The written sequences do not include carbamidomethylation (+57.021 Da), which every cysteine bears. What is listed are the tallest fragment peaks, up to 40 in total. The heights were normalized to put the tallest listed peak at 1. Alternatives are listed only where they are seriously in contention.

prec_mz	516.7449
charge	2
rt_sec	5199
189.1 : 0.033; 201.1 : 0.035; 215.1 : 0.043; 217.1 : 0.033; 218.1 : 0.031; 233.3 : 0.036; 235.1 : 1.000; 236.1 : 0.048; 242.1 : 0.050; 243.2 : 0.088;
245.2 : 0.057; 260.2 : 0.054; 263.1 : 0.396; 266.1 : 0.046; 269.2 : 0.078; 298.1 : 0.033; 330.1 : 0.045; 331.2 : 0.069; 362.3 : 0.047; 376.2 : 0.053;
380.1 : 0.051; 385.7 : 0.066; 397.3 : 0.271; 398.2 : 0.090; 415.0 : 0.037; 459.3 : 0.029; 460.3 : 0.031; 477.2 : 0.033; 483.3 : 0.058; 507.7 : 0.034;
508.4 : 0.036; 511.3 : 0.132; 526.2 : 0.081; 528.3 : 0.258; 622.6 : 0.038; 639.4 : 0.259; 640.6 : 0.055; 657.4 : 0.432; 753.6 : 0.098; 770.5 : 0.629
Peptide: N[Deamidated]FLEMHQL (99%)
Modifications: deamidation on N1 | Monoisotopic mass: 1031.4746 Da | Backbone bonds with an ion: 6 of 7 | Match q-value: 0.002 | Source protein: Phosphoserine aminotransferase (Psat1, Q99K85) | Stretches of unproven order: Q7-L8
Peak assignments: a2 = 235.1, y2-H2O = 242.1, y2-NH3 = 243.2, b2-H2O = 245.2, y2 = 260.2, b2 = 263.1, b3 = 376.2, y3-NH3 = 380.1, y3 = 397.3, y3 isotope = 398.2, y7++ = 459.3, a4 = 477.2, prec-H2O++ = 507.7, y4-NH3 = 511.3, y4 = 528.3, y5-H2O = 639.4, y5-H2O isotope = 640.6, y5 = 657.4, y6 = 770.5

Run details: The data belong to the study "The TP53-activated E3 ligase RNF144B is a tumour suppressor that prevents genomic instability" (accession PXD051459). Sample source (organism): Mus musculus. The study asks which proteins the TP53 target E3 ubiquitin ligase RNF144B controls during suppression of transformation. Oncogene-expressing (E1A and HRas G12V) mouse embryonic fibroblasts carrying a control shRNA against Renilla luciferase or an shRNA against Rnf144b were compared by label-free steady-state proteomics in three biological replicates each. Sample details: material: oncogene-expressing (E1A, HRas G12V) mouse embryonic fibroblasts; genotype: Rnf144b knockdown (shRNA); medium: DMEM with 10% FBS. The protease used was trypsin. Acquired on Orbitrap Eclipse with HCD. Fragment m/z values are accurate only to about 0.5.